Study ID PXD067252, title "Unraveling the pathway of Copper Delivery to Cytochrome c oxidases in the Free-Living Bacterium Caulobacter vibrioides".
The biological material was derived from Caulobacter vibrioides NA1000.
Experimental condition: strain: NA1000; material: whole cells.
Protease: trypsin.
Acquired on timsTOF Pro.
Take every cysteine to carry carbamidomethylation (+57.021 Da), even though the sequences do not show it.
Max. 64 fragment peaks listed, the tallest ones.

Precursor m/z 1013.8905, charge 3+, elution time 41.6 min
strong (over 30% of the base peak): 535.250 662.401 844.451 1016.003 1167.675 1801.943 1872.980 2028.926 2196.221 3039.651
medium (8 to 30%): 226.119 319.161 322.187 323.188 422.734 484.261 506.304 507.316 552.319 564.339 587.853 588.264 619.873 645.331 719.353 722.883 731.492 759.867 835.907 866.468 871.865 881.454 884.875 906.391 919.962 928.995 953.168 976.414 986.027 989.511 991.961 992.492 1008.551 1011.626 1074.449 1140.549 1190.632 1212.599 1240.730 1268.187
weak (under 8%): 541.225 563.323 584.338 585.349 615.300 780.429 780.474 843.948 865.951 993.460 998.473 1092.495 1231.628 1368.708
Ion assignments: 226.12 internal PAG, 322.19 b3, 422.73 y8²⁺, 506.30 b5, 535.25 y5, 563.32 b6, 584.34 y11²⁺, 662.40 b7, 844.45 y8, 865.95 b18²⁺, 989.51 y19-NH3²⁺, 1167.68 y11, 1801.94 b19, 1872.98 b20, 2196.22 b23, 3039.65 p
Candidate peptides: {"IAHALGVPAGASKDEIEAAAPLIPIVTSGDR": "very likely"}
PTMs: none
Calculated monoisotopic mass: 3038.6400 Da
Precursor error: +3.2 ppm
Share of listed intensity explained: 48%
Cleavages seen: 9 of 30
Protein: Porphobilinogen deaminase (hemC, B8GXG1)
Position in protein: 28-58
Taxon: Caulobacter vibrioides
Residues the ladder does not order: I1-H3, A4-L5, P8-A18, P21-I23, P24-V26, T27-R31